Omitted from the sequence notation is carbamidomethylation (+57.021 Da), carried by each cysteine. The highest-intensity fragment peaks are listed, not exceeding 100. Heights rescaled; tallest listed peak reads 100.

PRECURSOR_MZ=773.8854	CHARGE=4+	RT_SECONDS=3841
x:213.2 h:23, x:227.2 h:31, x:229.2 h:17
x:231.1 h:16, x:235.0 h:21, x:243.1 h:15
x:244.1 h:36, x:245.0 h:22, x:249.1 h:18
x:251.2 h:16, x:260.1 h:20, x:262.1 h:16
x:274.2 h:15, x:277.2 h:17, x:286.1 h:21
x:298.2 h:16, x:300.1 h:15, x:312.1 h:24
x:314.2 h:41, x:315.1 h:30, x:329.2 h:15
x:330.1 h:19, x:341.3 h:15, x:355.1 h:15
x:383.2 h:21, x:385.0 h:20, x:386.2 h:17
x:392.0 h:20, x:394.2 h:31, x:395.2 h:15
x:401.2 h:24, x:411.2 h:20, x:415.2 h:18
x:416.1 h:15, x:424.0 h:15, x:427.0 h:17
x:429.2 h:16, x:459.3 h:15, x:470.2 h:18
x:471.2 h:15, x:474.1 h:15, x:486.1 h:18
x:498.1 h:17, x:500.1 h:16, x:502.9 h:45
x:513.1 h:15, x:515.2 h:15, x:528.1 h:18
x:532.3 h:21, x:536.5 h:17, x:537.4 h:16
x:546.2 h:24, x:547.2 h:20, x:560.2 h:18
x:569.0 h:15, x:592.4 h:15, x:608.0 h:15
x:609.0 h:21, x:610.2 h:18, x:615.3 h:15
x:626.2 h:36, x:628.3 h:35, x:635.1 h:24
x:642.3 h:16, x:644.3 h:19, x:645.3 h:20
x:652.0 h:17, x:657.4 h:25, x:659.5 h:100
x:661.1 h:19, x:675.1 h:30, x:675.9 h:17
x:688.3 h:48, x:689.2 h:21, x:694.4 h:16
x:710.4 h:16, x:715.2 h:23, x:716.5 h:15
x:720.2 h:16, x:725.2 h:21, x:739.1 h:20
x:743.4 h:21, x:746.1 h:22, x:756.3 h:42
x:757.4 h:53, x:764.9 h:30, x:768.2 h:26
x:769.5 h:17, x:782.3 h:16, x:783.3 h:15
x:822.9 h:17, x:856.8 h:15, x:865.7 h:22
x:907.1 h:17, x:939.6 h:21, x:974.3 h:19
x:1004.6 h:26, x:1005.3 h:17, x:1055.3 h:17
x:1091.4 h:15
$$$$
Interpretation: ESIVSQVLDGDGEVAYIPESPLSWNYPK
Reliability: very likely
Mods: none
Monoisotopic mass: 3091.5026 Da
Precursor mass error: +3.2 ppm
Explained intensity: 16%
Precursor neutral mass: 3091.512 Da
Peak labels:
y2+	244.1
y8+	1004.6
y8++	502.9
y9+	1091.4
y11++	659.5
b3+	330.1
b4+	429.2
b6+	644.3
b7+	743.4
b3-H2O+	312.1
b4-H2O+	411.2

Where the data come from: Sample: Bacillus subtilis subsp. subtilis NCIB 3610 = ATCC 6051 = DSM 10. Experimental condition: strain: NCIB 3610; material: pellicle biofilm cells; time: 32 h. Proteins were proteolysed with trypsin. How were the ions fragmented? By HCD. Expect fragment mass errors of up to 0.5 m/z.